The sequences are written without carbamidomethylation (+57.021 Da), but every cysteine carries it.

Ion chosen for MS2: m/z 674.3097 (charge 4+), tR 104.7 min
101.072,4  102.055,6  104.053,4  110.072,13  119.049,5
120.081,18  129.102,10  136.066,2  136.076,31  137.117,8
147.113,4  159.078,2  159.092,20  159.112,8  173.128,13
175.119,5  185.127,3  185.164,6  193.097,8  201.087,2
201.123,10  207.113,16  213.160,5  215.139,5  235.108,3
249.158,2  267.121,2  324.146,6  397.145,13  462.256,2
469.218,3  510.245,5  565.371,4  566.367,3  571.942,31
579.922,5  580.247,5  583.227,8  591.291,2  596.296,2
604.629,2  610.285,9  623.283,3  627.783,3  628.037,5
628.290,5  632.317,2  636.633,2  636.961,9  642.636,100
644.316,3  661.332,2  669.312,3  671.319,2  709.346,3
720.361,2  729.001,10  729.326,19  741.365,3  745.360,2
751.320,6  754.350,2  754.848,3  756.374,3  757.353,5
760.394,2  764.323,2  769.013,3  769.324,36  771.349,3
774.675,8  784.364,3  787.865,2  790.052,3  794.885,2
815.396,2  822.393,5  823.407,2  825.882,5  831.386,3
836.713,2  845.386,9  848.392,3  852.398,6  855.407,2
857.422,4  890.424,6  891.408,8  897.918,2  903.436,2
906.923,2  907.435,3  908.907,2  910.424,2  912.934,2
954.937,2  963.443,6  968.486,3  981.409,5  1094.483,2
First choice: SVWHGSDPN[Deamidated]GRRLTESYCETWR - fairly confident
Modified residues: deamidation on N9
Chemical formula: C115H168N36O38S
Theoretical neutral mass: 2693.2041 Da
Error: +2.1 ppm
Bonds covered: 9 of 21
Protein: Collagen alpha-1(XVIII) chain (COL18A1, P39060)
Species: Homo sapiens
Measured neutral mass: 2693.210 Da
Fragment matches: y1 at 175.12 | y4 at 591.29 | y5 at 751.32 | y13(2+) at 857.42 | y13(3+) at 571.94 | y14(3+) at 610.29 | y15(2+) at 963.44 | y15(3+) at 642.64 | y18(3+) at 729.00 | y19(3+) at 774.68 | y20(3+) at 836.71 | y20(4+) at 627.78 | b4 at 510.25 | b7 at 769.32 | b9 at 981.41 | y13-18(2+) at 848.39 | y15-17(2+) at 954.94 | a2 at 159.11 | int. LT at 215.14 | int. WH at 324.15 | int. HGSD at 397.15 | immonium E at 102.06 | immonium H at 110.07 | immonium Y at 136.08 | immonium W at 159.09 | y20(4+) iso1 at 628.04 | y20(4+) iso2 at 628.29

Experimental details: Sample source (organism): Homo sapiens. Conditions of this sample: material: prostate tissue, FFPE radical prostatectomy; extract: whole cell protein extract, FASP digest; method: super-SILAC spike-in, SAX fractionation, Q Exactive. Protease used: trypsin. The experiment used HCD for fragmentation.